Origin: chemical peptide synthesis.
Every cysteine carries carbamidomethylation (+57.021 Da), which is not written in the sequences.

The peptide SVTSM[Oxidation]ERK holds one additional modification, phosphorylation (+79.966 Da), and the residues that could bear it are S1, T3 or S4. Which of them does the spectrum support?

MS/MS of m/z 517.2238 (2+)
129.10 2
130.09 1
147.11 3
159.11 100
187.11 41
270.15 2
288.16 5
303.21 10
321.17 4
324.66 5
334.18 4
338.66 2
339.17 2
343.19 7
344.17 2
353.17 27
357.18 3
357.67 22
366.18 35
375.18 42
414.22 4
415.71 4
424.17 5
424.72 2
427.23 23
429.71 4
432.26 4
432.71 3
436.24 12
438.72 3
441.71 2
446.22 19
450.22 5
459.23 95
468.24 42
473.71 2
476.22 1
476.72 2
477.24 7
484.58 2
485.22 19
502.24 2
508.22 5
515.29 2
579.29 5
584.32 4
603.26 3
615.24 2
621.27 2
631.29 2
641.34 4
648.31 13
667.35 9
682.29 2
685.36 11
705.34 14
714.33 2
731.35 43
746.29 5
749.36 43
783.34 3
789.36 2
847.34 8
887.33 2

The ions b3 at 288.16 and y5 at 746.29 fit S4 and not T3. S4, not S1, is consistent with b2 at 187.11, y5 at 746.29 and y6 at 847.34. SVTS[Phospho]M[Oxidation]ERK, with S4 as the site.

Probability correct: 0.99
Ions assigned: {"129.10": "y1-18", "130.09": "y1-17", "147.11": "y1", "159.11": "a2", "187.11": "b2", "270.15": "b3-18", "288.16": "b3", "303.21": "y2", "324.66": "y5-98^2+", "357.18": "b4-98", "375.18": "y6-98^2+", "424.17": "y6^2+", "424.72": "y7-98^2+", "432.26": "y3", "441.71": "y7-64^2+", "468.24": "p-98^2+", "473.71": "y7^2+", "485.22": "p-64^2+", "508.22": "p-18^2+", "515.29": "y4-64", "579.29": "y4", "648.31": "y5-98", "682.29": "y5-64", "746.29": "y5", "749.36": "y6-98", "783.34": "y6-64", "789.36": "b7-98", "847.34": "y6", "887.33": "b7"}